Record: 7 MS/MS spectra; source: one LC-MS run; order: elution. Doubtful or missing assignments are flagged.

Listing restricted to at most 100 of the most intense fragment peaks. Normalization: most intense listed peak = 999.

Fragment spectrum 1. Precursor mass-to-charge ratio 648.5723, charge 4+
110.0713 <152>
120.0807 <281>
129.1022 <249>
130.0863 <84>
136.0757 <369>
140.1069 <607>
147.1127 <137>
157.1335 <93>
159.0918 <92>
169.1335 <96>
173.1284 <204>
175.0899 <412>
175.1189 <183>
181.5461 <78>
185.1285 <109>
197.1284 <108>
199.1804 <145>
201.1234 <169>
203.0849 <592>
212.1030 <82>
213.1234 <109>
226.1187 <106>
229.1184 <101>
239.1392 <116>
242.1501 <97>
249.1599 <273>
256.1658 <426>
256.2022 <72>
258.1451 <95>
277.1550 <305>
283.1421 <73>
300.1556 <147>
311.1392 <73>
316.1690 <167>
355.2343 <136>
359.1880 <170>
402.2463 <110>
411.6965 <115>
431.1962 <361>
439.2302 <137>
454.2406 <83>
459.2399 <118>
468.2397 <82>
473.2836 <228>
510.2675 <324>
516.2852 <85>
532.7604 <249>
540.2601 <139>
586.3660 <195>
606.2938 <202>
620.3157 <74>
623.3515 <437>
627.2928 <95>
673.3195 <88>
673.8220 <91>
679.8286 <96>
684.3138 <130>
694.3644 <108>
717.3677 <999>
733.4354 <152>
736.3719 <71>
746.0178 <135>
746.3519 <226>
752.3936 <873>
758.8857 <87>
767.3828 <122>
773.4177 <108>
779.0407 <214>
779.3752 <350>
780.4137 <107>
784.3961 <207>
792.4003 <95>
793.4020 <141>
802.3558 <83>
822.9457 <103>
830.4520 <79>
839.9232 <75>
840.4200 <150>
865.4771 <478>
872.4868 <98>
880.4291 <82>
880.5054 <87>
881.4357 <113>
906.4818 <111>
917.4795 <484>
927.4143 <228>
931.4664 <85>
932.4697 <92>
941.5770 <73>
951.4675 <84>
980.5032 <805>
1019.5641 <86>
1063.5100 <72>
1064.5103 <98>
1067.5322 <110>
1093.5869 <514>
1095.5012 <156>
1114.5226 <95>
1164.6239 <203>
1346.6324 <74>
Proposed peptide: AK[Propionyl]VAMSHFEPNEYIHYDLLEK at M+1
ID confidence: tentative, 40%
Close rivals: nothing close
Peak labels: 147.1127 is y1, 780.4137 is y6, 917.4795 is y7, 459.2399 is y7^2, 767.3828 is y12^2, 746.0178 is y18^3, 779.0407 is y19^3, 840.4200 is y20^3, 256.1658 is b2, 355.2343 is b3, 129.1022 is y1-H2O, 130.0863 is y1-NH3, 258.1451 is y2-H2O, 239.1392 is b2-NH3, 110.0713 is immonium H, 120.0807 is immonium F, 136.0757 is immonium Y, 746.3519 is y18^3+i, 779.3752 is y19^3+i

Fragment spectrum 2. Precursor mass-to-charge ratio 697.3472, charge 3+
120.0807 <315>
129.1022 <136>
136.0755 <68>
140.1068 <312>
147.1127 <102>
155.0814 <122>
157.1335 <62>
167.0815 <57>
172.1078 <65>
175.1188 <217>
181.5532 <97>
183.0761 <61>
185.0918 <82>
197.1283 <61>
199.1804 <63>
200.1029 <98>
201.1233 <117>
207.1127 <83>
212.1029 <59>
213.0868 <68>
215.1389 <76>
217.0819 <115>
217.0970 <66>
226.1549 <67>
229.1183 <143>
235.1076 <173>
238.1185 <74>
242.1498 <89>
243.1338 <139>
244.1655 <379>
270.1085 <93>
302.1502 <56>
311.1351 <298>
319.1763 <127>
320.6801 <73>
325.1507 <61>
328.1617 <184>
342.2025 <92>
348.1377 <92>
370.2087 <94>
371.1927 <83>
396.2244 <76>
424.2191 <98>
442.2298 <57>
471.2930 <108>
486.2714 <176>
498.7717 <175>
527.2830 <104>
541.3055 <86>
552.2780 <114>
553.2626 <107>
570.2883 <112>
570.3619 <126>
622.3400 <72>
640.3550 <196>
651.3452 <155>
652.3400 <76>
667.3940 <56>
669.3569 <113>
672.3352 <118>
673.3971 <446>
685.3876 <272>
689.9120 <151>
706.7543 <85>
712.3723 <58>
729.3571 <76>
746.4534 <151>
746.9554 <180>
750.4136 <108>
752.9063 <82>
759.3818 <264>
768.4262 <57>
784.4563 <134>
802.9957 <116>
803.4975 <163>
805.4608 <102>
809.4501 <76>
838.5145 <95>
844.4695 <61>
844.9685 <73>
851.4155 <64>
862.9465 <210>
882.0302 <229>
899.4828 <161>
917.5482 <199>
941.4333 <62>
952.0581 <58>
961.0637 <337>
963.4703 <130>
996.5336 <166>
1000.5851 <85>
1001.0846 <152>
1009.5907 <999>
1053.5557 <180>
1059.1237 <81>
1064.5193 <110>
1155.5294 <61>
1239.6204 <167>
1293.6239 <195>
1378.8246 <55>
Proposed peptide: FSMPGFK[Propionyl]GEGPDVDVNLPK
ID confidence: fairly confident, 90%
Close rivals: nothing close
Modifications: propionylation on K7 | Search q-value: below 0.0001 | Protein's organism: Homo sapiens | Order not shown by the fragments: F1-S2, P4-F6, G8-E9, N16-L17
Peak labels: 147.1127 is y1, 244.1655 is y2, 471.2930 is y4, 570.3619 is y5, 685.3876 is y6, 784.4563 is y7, 899.4828 is y8, 996.5336 is y9, 498.7717 is y9^2, 1053.5557 is y10, 527.2830 is y10^2, 1239.6204 is y12, 712.3723 is y13^2, 862.9465 is y16^2, 235.1076 is b2, 851.4155 is b7, 129.1022 is y1-H2O, 226.1549 is y2-H2O, 217.0970 is b2-H2O, 348.1377 is b3-H2O, 207.1127 is a2, 270.1085 is int. GPD, 302.1502 is int. PGF, 371.1927 is int. K[Propionyl]GE, 442.2298 is int. DVNL, 486.2714 is int. PGFK[Propionyl], 672.3352 is int. PGFK[Propionyl]GE, 120.0807 is immonium F

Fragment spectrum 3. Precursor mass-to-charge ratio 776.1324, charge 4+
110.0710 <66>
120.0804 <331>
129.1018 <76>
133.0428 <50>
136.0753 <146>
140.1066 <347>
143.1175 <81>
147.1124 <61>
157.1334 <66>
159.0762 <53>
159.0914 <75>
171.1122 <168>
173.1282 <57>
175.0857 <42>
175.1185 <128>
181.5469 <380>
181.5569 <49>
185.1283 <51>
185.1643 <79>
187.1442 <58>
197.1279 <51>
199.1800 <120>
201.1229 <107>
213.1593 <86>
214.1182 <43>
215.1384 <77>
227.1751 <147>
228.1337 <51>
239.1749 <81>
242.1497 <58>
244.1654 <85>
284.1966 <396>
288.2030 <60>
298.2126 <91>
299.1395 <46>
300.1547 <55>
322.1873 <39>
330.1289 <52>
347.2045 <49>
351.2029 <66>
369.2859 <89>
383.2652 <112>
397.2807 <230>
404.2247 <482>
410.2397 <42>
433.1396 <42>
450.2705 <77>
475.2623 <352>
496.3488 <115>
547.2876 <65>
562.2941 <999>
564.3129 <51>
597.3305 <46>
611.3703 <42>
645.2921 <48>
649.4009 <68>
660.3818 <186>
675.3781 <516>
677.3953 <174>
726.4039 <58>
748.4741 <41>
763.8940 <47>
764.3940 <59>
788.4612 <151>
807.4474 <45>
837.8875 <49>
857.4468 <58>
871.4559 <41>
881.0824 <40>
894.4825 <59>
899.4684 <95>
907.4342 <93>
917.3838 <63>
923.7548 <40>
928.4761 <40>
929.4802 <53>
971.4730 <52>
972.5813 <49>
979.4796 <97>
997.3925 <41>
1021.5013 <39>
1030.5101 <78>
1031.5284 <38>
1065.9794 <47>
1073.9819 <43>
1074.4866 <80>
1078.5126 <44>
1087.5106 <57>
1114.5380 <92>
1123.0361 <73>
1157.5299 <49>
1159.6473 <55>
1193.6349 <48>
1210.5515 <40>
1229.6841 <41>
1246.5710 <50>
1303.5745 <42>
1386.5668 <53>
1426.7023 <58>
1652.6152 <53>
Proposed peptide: VAILVDDMADTC[Carbamidomethyl]GTIC[Carbamidomethyl]HAADK[Propionyl]LLSAGATR
ID confidence: fairly confident, 90%
Close rivals: nothing close
Modifications: carbamidomethylation on C12, carbamidomethylation on C16 and propionylation on K21 | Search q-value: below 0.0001 | Protein's organism: Homo sapiens | Order not shown by the fragments: V1-A2, D10-T11, G13-T14, C16-H17, A18-D20, A27-T28
Peak labels: 175.1185 is y1, 347.2045 is y3, 404.2247 is y4, 475.2623 is y5, 562.2941 is y6, 675.3781 is y7, 788.4612 is y8, 972.5813 is y9, 1229.6841 is y12, 763.8940 is y14^2, 547.2876 is y15^3, 899.4684 is y17^2, 979.4796 is y18^2, 1087.5106 is y20^2, 1123.0361 is y21^2, 1303.5745 is y24^2, 171.1122 is b2, 284.1966 is b3, 397.2807 is b4, 496.3488 is b5, 611.3703 is b6, 726.4039 is b7, 857.4468 is b8, 928.4761 is b9, 1157.5299 is b21^2, 1021.5013 is y19-NH3^2, 1078.5126 is y20-H2O^2, 143.1175 is a2, 369.2859 is a4, 157.1334 is int. AI-CO, 159.0762 is int. GT, 173.1282 is int. LS-CO, 185.1283 is int. AI, 185.1643 is int. LV-CO, 187.1442 is int. TI-CO, 197.1279 is int. TI-H2O, 199.1800 is int. IL-CO, 201.1229 is int. LS, 213.1593 is int. LV, 215.1384 is int. TI, 227.1751 is int. IL, 298.2126 is int. K[Propionyl]L, 300.1547 is int. DK[Propionyl], 330.1289 is int. VDD, 433.1396 is int. DDMA, 110.0710 is immonium H, 133.0428 is immonium C(cam), 764.3940 is y14^2+i

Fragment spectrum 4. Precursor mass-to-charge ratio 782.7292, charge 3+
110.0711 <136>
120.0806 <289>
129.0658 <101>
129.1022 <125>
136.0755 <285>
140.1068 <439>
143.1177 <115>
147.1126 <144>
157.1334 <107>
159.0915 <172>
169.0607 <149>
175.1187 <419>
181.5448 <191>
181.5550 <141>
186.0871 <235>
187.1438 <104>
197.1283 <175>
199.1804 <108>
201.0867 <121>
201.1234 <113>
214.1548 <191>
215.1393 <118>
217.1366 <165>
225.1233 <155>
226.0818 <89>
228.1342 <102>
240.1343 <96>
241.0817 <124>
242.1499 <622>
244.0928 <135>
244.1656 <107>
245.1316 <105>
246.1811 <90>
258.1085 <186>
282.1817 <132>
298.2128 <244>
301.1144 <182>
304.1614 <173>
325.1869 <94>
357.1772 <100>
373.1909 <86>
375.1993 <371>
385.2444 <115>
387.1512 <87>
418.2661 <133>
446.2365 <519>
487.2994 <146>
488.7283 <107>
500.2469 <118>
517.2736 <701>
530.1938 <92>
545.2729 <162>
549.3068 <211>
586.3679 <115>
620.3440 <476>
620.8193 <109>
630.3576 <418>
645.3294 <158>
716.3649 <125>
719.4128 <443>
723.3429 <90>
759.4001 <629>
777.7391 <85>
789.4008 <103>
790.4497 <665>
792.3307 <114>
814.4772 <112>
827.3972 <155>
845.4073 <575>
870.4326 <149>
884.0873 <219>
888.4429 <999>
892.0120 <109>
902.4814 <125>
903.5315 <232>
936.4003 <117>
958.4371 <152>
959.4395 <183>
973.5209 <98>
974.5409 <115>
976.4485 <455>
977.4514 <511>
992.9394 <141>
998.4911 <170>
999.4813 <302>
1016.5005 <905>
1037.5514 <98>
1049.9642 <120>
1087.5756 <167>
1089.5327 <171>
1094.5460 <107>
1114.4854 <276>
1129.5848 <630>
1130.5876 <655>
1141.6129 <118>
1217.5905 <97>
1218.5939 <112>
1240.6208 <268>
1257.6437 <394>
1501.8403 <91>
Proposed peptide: LK[Propionyl]SMEAEMIQLQEELAAAER
ID confidence: fairly confident, 90%
Close rivals: nothing close
Modifications: propionylation on K2 | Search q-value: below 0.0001 | Protein's organism: Homo sapiens | Order not shown by the fragments: L1-K2, M4-E5
Peak labels: 175.1187 is y1, 304.1614 is y2, 375.1993 is y3, 446.2365 is y4, 517.2736 is y5, 630.3576 is y6, 759.4001 is y7, 888.4429 is y8, 1016.5005 is y9, 1129.5848 is y10, 1257.6437 is y11, 298.2128 is b2, 385.2444 is b3, 645.3294 is b5, 716.3649 is b6, 845.4073 is b7, 976.4485 is b8, 488.7283 is b8^2, 1089.5327 is b9, 545.2729 is b9^2, 1217.5905 is b10, 500.2469 is y5-NH3, 870.4326 is y8-H2O, 998.4911 is y9-H2O, 999.4813 is y9-NH3, 1240.6208 is y11-NH3, 827.3972 is b7-H2O, 958.4371 is b8-H2O, 201.0867 is int. EA, 214.1548 is int. IQ-CO, 217.1366 is int. MI-CO, 242.1499 is int. IQ, 245.1316 is int. MI, 258.1085 is int. QE, 373.1909 is int. MIQ, 387.1512 is int. QEE, 959.4395 is b8-H2O+i, 977.4514 is b8+i, 1130.5876 is y10+i, 1218.5939 is b10+i

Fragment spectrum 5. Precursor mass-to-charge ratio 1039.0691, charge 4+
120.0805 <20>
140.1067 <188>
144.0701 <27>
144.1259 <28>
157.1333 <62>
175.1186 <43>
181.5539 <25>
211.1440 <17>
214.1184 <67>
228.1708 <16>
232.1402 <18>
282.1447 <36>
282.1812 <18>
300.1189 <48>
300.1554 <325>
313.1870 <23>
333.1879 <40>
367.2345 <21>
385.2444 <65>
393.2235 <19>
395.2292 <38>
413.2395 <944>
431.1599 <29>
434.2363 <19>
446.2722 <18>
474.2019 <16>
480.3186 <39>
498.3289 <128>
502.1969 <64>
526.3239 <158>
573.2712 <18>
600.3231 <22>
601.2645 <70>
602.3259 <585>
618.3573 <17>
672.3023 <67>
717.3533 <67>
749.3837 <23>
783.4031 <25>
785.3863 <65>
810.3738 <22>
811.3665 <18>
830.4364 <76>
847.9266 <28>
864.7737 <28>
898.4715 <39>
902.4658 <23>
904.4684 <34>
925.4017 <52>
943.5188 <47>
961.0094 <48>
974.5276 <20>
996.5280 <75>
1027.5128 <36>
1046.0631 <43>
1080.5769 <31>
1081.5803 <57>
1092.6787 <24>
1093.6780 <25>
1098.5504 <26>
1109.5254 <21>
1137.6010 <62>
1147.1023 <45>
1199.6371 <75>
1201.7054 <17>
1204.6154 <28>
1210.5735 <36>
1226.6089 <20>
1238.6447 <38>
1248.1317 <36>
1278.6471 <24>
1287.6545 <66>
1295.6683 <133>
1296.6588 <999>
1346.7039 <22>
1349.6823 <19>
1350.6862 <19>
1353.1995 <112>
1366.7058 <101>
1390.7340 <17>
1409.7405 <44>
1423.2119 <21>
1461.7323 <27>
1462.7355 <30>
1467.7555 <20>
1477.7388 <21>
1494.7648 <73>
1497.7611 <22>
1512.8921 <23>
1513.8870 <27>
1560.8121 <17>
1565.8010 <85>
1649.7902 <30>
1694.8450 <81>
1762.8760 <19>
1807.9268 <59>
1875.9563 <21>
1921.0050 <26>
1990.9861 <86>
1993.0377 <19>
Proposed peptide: VNVPVIGGHAGK[Propionyl]TIIPLISQC[Carbamidomethyl]TPK[Propionyl]VDFPQDQLTALTGR
ID confidence: doubtful, 25%
Close rivals: nothing close
Peak labels: 175.1186 is y1, 232.1402 is y2, 333.1879 is y3, 446.2722 is y4, 618.3573 is y6, 974.5276 is y9, 1199.6371 is y11, 600.3231 is y11^2, 1346.7039 is y12, 1461.7323 is y13, 1560.8121 is y14, 214.1184 is b2, 313.1870 is b3, 1512.8921 is b15, 120.0805 is immonium F, 1462.7355 is y13+i, 1513.8870 is b15+i

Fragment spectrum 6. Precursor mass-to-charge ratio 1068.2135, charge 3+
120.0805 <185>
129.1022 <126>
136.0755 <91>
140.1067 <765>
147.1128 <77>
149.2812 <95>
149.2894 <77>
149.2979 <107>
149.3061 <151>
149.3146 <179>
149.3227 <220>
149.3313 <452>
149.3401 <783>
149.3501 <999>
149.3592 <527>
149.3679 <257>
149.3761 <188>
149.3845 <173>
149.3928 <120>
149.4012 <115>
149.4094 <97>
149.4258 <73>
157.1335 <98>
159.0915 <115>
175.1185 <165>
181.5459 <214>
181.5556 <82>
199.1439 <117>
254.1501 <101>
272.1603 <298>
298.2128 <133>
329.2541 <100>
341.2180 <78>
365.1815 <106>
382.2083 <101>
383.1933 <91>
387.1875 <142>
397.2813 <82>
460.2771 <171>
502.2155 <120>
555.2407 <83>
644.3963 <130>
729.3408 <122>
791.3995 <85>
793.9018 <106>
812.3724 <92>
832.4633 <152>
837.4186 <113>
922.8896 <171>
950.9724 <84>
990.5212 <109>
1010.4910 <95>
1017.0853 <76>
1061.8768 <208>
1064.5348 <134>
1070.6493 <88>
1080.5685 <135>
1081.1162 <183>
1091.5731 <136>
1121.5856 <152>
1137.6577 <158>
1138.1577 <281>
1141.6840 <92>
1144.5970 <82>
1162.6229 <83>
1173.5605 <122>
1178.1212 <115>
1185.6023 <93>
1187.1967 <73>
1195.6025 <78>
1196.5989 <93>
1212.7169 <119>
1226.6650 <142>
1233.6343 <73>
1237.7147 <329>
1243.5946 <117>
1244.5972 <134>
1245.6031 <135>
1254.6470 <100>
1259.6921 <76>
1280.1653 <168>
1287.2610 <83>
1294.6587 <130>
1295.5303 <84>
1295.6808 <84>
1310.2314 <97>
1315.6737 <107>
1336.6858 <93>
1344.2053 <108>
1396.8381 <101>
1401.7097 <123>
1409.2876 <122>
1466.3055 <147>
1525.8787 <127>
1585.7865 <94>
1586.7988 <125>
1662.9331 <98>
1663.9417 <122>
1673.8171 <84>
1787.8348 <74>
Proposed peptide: QSK[Propionyl]DGAGFLIN[Deamidated]LIDSPGHVDFSSEVTAALR at M+1
ID confidence: doubtful, 20%
Close rivals: QSK[Propionyl]DGAGFLINLIDSPGHVDFSSEVTAALR at M+2, doubtful, 15%
The 1 Da shift has two readings: isotope or deamidation.
Peak labels for the leading candidate: 175.1185 is y1, 1080.5685 is y10, 1195.6025 is y11, 1294.6587 is y12, 1585.7865 is y15, 1787.8348 is y17, 950.9724 is y18^2, 1121.5856 is y21^2, 1178.1212 is y22^2, 1280.1653 is y24^2, 1315.6737 is y25^2, 1344.2053 is y26^2, 1401.7097 is y27^2, 382.2083 is b3-H2O, 383.1933 is b3-NH3, 555.2407 is b5-NH3, 1061.8768 is p-H2O^3, 120.0805 is immonium F, 1196.5989 is y11+i, 1586.7988 is y15+i

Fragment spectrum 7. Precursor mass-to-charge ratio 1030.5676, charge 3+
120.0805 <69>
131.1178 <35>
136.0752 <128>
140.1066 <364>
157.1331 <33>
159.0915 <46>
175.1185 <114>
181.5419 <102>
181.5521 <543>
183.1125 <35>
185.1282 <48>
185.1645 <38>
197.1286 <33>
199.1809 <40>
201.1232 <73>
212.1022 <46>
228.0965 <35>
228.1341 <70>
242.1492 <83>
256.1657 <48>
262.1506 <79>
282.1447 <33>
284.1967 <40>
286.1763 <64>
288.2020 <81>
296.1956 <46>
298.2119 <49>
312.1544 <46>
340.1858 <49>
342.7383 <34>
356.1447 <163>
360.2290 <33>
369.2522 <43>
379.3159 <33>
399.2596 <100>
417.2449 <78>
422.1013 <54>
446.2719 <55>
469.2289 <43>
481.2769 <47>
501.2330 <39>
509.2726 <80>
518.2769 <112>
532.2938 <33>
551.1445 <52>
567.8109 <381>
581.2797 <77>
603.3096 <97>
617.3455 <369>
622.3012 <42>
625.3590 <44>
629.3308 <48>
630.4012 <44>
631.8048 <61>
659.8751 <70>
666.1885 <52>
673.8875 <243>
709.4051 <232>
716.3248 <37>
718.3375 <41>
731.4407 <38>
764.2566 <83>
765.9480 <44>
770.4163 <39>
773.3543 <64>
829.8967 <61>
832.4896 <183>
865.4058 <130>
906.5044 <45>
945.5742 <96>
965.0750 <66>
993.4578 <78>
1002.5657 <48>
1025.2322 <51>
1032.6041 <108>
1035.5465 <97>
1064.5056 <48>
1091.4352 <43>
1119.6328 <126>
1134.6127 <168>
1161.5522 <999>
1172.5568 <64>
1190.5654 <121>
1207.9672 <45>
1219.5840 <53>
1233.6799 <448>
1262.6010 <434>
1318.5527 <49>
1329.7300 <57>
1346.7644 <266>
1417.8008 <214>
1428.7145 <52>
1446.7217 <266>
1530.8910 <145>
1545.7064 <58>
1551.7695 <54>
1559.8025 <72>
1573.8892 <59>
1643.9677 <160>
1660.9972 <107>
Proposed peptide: K[Propionyl]ALTGHLEEVVLALLK[Propionyl]TPAQFDADELR
ID confidence: leaning, 80%
Close rivals: [Propionyl]-KALTGHLEEVVLALLK[Propionyl]TPAQFDADELR, doubtful, 10%
Positional isomers that this scan does not fully resolve.
Protein's organism: Homo sapiens
Peak labels for the leading candidate: 175.1185 is y1, 288.2020 is y2, 417.2449 is y3, 603.3096 is y5, 718.3375 is y6, 865.4058 is y7, 993.4578 is y8, 1064.5056 is y9, 1161.5522 is y10, 581.2797 is y10^2, 1262.6010 is y11, 631.8048 is y11^2, 1446.7217 is y12, 1559.8025 is y13, 256.1657 is b2, 369.2522 is b3, 185.1282 is b3^2, 906.5044 is b8, 1035.5465 is b9, 518.2769 is b9^2, 1134.6127 is b10, 567.8109 is b10^2, 1233.6799 is b11, 617.3455 is b11^2, 1346.7644 is b12, 673.8875 is b12^2, 1417.8008 is b13, 709.4051 is b13^2, 1530.8910 is b14, 765.9480 is b14^2, 1643.9677 is b15, 965.0750 is b17^2, 1428.7145 is y12-H2O, 509.2726 is b9-H2O^2, 1329.7300 is b12-NH3, 157.1331 is a1, 284.1967 is int. VLA, 286.1763 is int. K[Propionyl]T, 298.2119 is int. LK[Propionyl], 399.2596 is int. LK[Propionyl]T, 120.0805 is immonium F

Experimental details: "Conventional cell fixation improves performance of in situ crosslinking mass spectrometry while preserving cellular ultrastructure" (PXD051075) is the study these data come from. Species listed for the study: Escherichia coli and Homo sapiens. Sample conditions: strain: A549; material: cells; treatment: no fixation; dose: 1 mM labeling reagent; time: 30 min labeling; medium: Ham's F-12K with 10% FBS. The protease used was trypsin. MS2 spectra: HCD, acquired on Orbitrap Eclipse.